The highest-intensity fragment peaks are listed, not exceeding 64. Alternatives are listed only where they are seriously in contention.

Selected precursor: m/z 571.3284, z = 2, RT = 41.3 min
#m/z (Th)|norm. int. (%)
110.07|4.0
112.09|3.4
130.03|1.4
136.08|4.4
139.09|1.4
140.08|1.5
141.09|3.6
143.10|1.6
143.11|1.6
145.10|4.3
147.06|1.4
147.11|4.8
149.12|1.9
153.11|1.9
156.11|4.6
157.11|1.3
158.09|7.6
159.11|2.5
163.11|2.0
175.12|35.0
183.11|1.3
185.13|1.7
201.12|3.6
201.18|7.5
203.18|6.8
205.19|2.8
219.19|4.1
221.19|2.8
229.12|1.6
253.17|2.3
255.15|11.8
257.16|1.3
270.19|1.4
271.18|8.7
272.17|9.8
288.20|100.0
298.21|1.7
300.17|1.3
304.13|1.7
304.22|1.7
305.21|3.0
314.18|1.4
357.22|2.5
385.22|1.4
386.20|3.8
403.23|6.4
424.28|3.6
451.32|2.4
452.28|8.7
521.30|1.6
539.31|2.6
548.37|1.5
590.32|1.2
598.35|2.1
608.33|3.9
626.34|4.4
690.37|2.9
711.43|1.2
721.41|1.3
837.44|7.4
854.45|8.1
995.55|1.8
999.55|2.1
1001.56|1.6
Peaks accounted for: y1+ +R at 175.12 | y2+ +L at 288.20 | y3+ +D at 403.23 | y6+ +STV at 690.37 | b1+ +(itraq8)-F at 452.28 | b2+ +S at 539.31 | b5+ +TVD at 854.45 | y1-H2O+ at 157.11 | y1-NH3+ at 158.09 | y2-H2O+ at 270.19 | y2-NH3+ at 271.18 | y3-H2O+ at 385.22 | y3-NH3+ at 386.20 | b2-H2O+ at 521.30 | b4-H2O+ at 721.41 | a1+ at 424.28 | int. TV-H2O at 183.11 | int. TV at 201.12 | int. DL at 229.12 | imm(R-NH3) at 112.09
Proposed peptides: {"(itraq8)-FSTVDLR": 0.90}
PTMs: an iTRAQ 8-plex tag on the N-terminus | Molecular formula: C44[13C]7H84N13[15N]O15 | Precursor mass error: -2.0 ppm | Matched intensity: 60% | Order taken from the database: T3-V4

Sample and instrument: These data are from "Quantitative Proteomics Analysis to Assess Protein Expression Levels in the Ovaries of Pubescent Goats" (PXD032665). Sample source (organism): Capra hircus. The peptides come from proteins digested with trypsin. Analysis was carried out on Q Exactive HF.